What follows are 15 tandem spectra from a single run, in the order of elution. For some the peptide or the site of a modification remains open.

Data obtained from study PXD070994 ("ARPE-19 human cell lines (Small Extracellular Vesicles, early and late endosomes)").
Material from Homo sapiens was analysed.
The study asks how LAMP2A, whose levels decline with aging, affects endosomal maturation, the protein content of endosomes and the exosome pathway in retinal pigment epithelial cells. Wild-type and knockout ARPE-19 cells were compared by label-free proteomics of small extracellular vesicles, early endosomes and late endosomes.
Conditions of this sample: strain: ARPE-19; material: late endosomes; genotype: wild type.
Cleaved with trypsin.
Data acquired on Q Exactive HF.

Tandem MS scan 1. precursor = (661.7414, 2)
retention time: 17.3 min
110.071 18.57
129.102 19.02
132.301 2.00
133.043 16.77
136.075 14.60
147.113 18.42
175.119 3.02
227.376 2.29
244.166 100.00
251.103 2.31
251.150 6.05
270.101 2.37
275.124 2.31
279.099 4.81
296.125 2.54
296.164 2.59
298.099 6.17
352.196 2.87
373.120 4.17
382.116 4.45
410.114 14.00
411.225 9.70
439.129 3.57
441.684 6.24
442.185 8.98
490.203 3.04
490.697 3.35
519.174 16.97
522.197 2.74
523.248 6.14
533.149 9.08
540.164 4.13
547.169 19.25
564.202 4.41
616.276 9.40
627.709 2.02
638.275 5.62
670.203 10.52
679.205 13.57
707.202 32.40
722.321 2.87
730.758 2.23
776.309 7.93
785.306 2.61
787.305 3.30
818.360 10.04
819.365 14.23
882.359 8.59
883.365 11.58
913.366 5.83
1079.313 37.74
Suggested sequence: C[+39.9949]EHHC[+57.0215]PC[+57.0215]DPK (prob. 0.60)
Labelled peaks: Imm-H 110.071 | y1-H2O 129.102 | Imm-C(cam) 133.043 | y1 147.113 | y2 244.166 | internal-HC[+57.0215]-CO 270.101 | internal-HH 275.124 | internal-HC[+57.0215] 298.099 | internal-PC[+57.0215]D 373.120 | a3 382.116 | b3 410.114 | a4 519.174 | internal-C[+57.0215]PC[+57.0215]D 533.149 | b8²⁺ 540.164 | b4 547.169 | internal-EHHC[+57.0215] 564.202 | y5 616.276 | a5 679.205 | b5 707.202 | y6 776.309 | y7 913.366 | b8 1079.313

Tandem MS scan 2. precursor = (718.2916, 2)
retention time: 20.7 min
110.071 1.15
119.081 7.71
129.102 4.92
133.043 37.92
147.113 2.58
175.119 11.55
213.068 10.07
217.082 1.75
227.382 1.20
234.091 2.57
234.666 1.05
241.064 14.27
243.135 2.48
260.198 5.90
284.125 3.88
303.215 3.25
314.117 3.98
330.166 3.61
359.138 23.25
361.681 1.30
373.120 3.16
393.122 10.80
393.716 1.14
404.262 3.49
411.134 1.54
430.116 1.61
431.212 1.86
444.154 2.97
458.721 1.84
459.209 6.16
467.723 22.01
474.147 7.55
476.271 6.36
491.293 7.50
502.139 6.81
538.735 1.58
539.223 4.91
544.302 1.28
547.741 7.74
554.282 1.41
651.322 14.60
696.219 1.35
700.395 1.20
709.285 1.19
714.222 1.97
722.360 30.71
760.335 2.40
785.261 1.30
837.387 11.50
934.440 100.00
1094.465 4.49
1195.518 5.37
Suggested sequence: C[+39.9949]PTC[+57.0215]PDAC[+57.0215]STKR (prob. 0.75)
Labelled peaks: Imm-C(cam) 133.043 | y1 175.119 | a2 213.068 | b2 241.064 | internal-PDA 284.125 | y2 303.215 | a3 314.117 | internal-PTC[+57.0215] 359.138 | y6²⁺ 361.681 | internal-C[+57.0215]PD 373.120 | y3 404.262 | internal-C[+57.0215]PDA 444.154 | y8-H2O²⁺ 458.721 | y8-NH3²⁺ 459.209 | y8²⁺ 467.723 | a4 474.147 | y4 491.293 | b4 502.139 | y9-H2O²⁺ 538.735 | y9-NH3²⁺ 539.223 | y9²⁺ 547.741 | y5 651.322 | precursor-H2O²⁺ 709.285 | b6 714.222 | y6 722.360 | b7 785.261 | y7 837.387 | y8 934.440 | y9 1094.465 | y10 1195.518

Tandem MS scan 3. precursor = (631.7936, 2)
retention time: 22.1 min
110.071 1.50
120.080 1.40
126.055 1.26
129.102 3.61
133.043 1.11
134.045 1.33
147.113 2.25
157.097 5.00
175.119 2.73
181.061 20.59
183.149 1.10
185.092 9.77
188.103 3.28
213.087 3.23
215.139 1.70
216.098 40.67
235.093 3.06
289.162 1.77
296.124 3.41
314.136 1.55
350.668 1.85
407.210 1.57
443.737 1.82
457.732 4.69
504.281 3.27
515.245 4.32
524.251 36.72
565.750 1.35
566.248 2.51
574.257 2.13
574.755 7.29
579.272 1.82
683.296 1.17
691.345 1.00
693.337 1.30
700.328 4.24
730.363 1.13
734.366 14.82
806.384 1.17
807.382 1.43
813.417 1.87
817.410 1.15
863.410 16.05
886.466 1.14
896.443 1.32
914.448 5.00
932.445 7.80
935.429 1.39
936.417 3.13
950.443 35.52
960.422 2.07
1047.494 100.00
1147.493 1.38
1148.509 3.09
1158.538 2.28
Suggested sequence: SQPSETERLTD (prob. 0.99)
Chemical formula: C50H83N15O23
Explained intensity: 74%
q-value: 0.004
Taxon: Homo sapiens
Stretches of unproven order: S1-Q2, T6-E7, R8-L9
Labelled peaks: y1 134.045 | internal-PS-CO 157.097 | internal-PS 185.092 | a2 188.103 | internal-LT 215.139 | b2 216.098 | y2 235.093 | b3-NH3 296.124 | internal-PSE 314.136 | y4 504.281 | y9-H2O²⁺ 515.245 | y9²⁺ 524.251 | y10-H2O²⁺ 579.272 | internal-PSETER 700.328 | y6 734.366 | y7 863.410 | y8 950.443 | y9 1047.494 | y10-NH3 1158.538

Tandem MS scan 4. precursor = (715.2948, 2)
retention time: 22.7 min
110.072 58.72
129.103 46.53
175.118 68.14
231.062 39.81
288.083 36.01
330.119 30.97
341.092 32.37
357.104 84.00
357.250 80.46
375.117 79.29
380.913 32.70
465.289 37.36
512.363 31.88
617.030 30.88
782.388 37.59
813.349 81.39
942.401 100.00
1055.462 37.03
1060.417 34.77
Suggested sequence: [+27.9949]-SDGSLEDGDDVHR (prob. 0.80) or S[+27.9949]DGSLEDGDDVHR (prob. 0.10)
Localization is not certain.
Taxon: Homo sapiens
Labelled peaks, taking the likeliest candidate: Imm-H 110.072 | y1 175.118 | b2 231.062 | b3 288.083 | b4-H2O 357.104 | b4 375.117 | y7 813.349 | y8 942.401 | y9 1055.462

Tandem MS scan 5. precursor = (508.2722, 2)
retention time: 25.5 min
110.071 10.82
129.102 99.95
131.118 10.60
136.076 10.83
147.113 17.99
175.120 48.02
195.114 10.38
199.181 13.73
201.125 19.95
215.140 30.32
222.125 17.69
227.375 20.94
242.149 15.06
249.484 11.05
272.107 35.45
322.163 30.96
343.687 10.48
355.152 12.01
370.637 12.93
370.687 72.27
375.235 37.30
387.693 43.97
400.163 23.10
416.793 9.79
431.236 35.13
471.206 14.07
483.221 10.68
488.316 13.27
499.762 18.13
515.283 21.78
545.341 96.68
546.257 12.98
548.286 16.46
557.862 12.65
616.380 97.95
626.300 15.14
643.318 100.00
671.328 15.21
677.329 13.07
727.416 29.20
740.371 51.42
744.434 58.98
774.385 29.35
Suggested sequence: C[+39.9949]KQAGITVR (prob. 0.75)
Labelled peaks: y1 175.120 | internal-AGI 242.149 | b2 272.107 | y3 375.235 | b3 400.163 | b4 471.206 | y4 488.316 | precursor-NH3²⁺ 499.762 | y5 545.341 | y6 616.380 | y7-NH3 727.416 | y7 744.434

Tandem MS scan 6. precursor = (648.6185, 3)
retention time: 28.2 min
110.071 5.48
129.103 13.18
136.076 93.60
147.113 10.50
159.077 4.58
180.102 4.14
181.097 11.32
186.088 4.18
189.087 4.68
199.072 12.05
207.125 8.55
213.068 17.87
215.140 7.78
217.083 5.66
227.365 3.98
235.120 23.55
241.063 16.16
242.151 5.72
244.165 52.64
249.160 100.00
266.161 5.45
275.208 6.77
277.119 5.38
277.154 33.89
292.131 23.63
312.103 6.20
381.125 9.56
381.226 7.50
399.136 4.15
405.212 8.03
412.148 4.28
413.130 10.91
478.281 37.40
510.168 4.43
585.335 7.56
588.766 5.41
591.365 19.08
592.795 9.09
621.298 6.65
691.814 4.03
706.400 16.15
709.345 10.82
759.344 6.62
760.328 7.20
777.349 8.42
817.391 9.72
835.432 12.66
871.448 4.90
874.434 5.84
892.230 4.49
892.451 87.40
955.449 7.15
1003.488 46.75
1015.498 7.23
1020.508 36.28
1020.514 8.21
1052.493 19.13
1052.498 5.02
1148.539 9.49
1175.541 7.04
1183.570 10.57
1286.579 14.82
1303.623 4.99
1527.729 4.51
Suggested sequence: C[+39.9949]PASEIQC[+57.0215]GSGEC[+57.0215]IHKK (prob. 0.40)
Labelled peaks: Imm-H 110.071 | y1-H2O 129.103 | y1 147.113 | a2 213.068 | b2 241.063 | y2 275.208 | b3 312.103 | b4-H2O 381.125 | b4 399.136 | b5-H2O 510.168 | y7 871.448 | y9 1015.498 | y10 1175.541 | y11-NH3 1286.579 | y13-H2O 1527.729

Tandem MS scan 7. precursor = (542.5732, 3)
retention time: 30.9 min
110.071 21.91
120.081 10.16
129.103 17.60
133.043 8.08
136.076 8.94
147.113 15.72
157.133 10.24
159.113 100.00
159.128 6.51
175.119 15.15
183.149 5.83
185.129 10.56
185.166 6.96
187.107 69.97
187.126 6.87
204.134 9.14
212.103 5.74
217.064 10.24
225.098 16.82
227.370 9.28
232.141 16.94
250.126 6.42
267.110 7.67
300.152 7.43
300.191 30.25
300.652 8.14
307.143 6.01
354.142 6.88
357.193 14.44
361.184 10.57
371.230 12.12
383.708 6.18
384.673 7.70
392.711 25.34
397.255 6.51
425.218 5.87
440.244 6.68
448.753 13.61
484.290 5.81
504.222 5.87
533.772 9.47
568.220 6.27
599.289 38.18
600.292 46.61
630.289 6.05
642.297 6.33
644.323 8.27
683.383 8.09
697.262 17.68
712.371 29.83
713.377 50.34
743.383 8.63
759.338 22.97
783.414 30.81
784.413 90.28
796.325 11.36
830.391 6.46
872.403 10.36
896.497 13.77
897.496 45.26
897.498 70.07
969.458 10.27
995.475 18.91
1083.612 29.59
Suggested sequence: C[+39.9949]TVSHEVADC[+57.0215]SHLK (prob. 0.35)
Labelled peaks: Imm-H 110.071 | y1-H2O 129.103 | Imm-C(cam) 133.043 | y1 147.113 | a2 217.064 | y3 397.255 | y4 484.290 | b5 568.220 | y5 644.323 | b6 697.262 | y6 759.338 | b7 796.325 | y7 830.391

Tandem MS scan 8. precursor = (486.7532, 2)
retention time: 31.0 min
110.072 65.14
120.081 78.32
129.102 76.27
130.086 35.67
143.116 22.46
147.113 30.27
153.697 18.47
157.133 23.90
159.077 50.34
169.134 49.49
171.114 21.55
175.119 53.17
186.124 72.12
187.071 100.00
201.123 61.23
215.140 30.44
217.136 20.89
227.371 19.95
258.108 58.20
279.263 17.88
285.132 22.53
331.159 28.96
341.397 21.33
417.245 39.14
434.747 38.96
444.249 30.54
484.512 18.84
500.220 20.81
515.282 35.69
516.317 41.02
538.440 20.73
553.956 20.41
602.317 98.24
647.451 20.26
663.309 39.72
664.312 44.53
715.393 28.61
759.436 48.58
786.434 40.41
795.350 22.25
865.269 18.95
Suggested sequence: GEALSALD[-18.0106]SK (prob. 0.65) or GEALSALDS[-18.0106]K (prob. 0.25)
Localization is not certain.
Taxon: Homo sapiens
Labelled peaks, taking the likeliest candidate: y1-H2O 129.102 | y1-NH3 130.086 | y1 147.113 | a2 159.077 | b2 187.071 | b3 258.108 | y3 331.159 | y4 444.249 | y5 515.282 | y6 602.317 | y7 715.393 | y8 786.434

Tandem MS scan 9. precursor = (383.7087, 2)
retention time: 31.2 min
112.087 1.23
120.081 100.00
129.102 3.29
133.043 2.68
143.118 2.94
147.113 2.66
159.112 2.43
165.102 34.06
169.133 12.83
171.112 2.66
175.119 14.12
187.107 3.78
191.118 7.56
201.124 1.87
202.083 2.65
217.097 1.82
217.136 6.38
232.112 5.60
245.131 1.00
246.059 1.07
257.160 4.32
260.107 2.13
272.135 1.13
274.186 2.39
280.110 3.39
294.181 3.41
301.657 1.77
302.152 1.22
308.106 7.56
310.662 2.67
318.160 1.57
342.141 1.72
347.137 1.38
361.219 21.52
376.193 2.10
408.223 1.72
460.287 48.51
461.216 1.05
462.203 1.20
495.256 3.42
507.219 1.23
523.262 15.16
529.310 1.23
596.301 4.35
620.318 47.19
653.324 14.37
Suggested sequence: LGTSNFK (prob. 0.95)
Chemical formula: C34H55N9O11
Explained intensity: 34%
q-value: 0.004
Taxon: Homo sapiens
Stretches of unproven order: none
Labelled peaks: Imm-F 120.081 | y1-H2O 129.102 | a2 143.118 | y1 147.113 | b2 171.112 | y2 294.181 | y6-H2O²⁺ 318.160 | y3 408.223 | y4 495.256 | y5 596.301 | y6 653.324

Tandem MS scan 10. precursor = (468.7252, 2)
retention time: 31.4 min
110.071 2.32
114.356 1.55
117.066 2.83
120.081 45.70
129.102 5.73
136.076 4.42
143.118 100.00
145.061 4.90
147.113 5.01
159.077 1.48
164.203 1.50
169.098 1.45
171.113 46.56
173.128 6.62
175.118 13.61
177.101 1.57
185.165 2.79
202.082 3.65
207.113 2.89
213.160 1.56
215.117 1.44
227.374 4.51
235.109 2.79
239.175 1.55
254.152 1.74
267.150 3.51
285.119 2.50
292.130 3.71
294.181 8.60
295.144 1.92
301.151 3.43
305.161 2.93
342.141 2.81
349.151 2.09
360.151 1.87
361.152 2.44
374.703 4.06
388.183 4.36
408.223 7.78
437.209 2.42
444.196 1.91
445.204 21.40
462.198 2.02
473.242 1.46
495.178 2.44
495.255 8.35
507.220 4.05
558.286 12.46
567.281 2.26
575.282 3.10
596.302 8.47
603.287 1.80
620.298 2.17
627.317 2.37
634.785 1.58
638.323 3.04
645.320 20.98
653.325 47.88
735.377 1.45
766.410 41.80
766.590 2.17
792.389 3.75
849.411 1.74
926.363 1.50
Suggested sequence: SGFSLGSD[-18.0106]GK (prob. 0.80) or SGFSLGS[-18.0106]DGK (prob. 0.05)
Localization is not certain.
Taxon: Homo sapiens
Labelled peaks, taking the likeliest candidate: a2 117.066 | Imm-F 120.081 | y1-H2O 129.102 | b2 145.061 | y1 147.113 | b3 292.130 | y3 301.151 | b4-H2O 361.152 | y4 388.183 | y5 445.204 | y6 558.286 | y7-H2O 627.317 | y7 645.320 | y8 792.389 | y9 849.411

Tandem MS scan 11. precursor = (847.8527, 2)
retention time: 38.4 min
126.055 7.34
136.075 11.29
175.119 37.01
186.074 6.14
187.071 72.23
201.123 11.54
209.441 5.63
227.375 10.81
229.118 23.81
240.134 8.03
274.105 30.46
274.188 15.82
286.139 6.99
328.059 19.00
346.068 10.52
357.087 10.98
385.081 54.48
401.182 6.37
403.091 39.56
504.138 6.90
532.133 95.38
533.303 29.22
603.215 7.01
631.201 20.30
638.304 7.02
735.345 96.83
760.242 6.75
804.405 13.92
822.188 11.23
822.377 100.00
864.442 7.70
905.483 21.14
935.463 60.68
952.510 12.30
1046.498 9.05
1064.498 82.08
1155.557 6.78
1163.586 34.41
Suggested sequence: C[+39.9949]DSGEVELSPC[+57.0215]TTTR (prob. 0.70)
Labelled peaks: y1 175.119 | internal-GE 187.071 | internal-LS 201.123 | internal-EV 229.118 | internal-SGE 274.105 | internal-GEV 286.139 | b3-H2O 328.059 | b3 346.068 | b4-H2O 385.081 | b4 403.091 | a5 504.138 | b5 532.133 | b6 631.201 | y6 735.345 | b7 760.242 | y7 822.377 | y8 935.463 | y9-H2O 1046.498 | y9 1064.498 | y10 1163.586

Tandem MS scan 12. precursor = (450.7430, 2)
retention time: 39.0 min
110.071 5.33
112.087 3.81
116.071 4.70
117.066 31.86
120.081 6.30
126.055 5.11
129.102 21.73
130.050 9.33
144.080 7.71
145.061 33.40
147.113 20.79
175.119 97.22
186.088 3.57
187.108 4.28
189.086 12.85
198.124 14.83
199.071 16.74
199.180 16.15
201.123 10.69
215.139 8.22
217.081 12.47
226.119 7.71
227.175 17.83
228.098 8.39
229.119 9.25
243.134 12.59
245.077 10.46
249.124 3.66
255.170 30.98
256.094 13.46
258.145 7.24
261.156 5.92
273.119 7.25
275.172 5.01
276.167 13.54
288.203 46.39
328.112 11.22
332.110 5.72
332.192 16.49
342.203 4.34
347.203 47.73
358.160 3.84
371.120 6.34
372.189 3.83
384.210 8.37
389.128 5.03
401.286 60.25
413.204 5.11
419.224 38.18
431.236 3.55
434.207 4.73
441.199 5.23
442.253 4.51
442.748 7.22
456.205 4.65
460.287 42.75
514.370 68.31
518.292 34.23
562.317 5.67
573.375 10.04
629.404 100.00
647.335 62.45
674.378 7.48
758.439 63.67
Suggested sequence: ESE[-18.0106]LLATR (prob. 0.85)
Chemical formula: C38H65N11O14
Explained intensity: 23%
Stretches of unproven order: E1-S2
Labelled peaks: Imm-R-NH3 112.087 | y1 175.119 | a2 189.086 | b2-H2O 199.071 | b2 217.081 | y2 276.167 | b3 328.112 | y3 347.203 | a4 413.204 | b4 441.199 | y4 460.287 | y5 573.375

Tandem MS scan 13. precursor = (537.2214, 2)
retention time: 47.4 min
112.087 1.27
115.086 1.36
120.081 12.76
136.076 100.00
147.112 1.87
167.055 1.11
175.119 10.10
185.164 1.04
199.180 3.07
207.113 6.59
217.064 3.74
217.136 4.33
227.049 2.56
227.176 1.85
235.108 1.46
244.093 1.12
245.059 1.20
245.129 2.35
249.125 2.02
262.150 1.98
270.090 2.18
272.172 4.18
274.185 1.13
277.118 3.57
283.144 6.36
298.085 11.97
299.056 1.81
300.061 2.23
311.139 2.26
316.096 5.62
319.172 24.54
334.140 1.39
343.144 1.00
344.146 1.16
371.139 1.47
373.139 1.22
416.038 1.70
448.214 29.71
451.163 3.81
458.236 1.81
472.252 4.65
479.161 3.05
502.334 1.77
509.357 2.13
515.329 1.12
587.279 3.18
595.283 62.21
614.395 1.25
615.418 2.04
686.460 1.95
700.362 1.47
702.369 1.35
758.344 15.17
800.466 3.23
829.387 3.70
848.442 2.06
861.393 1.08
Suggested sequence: C[+39.9949]TAYFEGSR (prob. 0.75)
Labelled peaks: Imm-R-NH3 112.087 | Imm-F 120.081 | Imm-Y 136.076 | y1 175.119 | internal-AY-CO 207.113 | a2 217.064 | b2-H2O 227.049 | internal-AY 235.108 | b2 245.059 | internal-FE-CO 249.125 | y2 262.150 | internal-FE 277.118 | internal-YF-CO 283.144 | b3-H2O 298.085 | internal-YF 311.139 | b3 316.096 | y3 319.172 | internal-FEG 334.140 | y4 448.214 | a4 451.163 | b4 479.161 | y5 595.283 | y6 758.344 | y7 829.387

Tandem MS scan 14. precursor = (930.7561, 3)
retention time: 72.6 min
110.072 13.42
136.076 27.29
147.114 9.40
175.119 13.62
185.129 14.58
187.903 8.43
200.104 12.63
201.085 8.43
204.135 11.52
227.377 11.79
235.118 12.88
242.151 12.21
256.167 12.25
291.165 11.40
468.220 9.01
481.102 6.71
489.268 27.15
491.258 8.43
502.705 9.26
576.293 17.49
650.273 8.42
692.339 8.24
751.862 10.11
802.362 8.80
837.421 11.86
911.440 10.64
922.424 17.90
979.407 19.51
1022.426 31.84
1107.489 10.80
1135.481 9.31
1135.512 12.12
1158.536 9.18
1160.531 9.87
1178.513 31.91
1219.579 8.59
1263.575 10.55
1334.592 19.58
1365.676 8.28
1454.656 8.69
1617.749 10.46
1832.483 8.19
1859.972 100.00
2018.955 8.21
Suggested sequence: HPGGAGAEESELQAYIAQC[+57.0215]QDSPTSGK isolated at M+2 (prob. 0.99)
Chemical formula: C115H178N34O45S
Explained intensity: 52%
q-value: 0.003
Taxon: Homo sapiens
Stretches of unproven order: H1-P2, G3-E11, Y15-I16, C19-D21, P23-T24
Labelled peaks: Imm-H 110.072 | Imm-Y 136.076 | y1 147.114 | internal-IA 185.129 | internal-QA 200.104 | internal-AE 201.085 | y2 204.135 | b2 235.118 | internal-LQ 242.151 | y3 291.165 | y5 489.268 | b11-H2O²⁺ 502.705 | y6 576.293 | y8-NH3 802.362 | y9 979.407 | b11 1022.426 | y10 1107.489 | b12 1135.512 | y11 1178.513 | b13 1263.575 | b14 1334.592 | y13 1454.656

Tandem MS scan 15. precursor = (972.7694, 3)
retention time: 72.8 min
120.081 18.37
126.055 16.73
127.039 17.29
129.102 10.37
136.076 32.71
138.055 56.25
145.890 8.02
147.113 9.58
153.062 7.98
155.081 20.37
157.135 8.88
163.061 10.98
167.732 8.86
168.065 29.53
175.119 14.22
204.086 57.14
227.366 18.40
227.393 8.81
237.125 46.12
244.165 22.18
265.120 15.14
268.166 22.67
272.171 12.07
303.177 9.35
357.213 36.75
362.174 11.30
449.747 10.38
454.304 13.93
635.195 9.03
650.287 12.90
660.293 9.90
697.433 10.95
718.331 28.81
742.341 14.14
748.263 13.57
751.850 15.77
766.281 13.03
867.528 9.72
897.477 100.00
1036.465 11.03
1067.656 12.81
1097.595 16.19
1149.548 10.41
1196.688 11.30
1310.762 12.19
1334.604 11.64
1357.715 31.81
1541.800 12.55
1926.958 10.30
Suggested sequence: EC[+57.0215]TM[+15.9949]DLSEFMNPSPYTVPQEASLPR isolated at M+1 (prob. 0.90)
Chemical formula: C124H191N31O44S3
Explained intensity: 30%
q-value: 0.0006
Taxon: Homo sapiens
Stretches of unproven order: E1-L6, S7-N11, P12-S13, P14-Y15, T16-V17, P18-L23
Labelled peaks: Imm-F 120.081 | Imm-Y 136.076 | y1 175.119 | y2 272.171 | internal-PYT 362.174 | b6-H2O 748.263 | b6 766.281 | y8 897.477 | y10 1097.595 | y12 1357.715 | y14 1541.800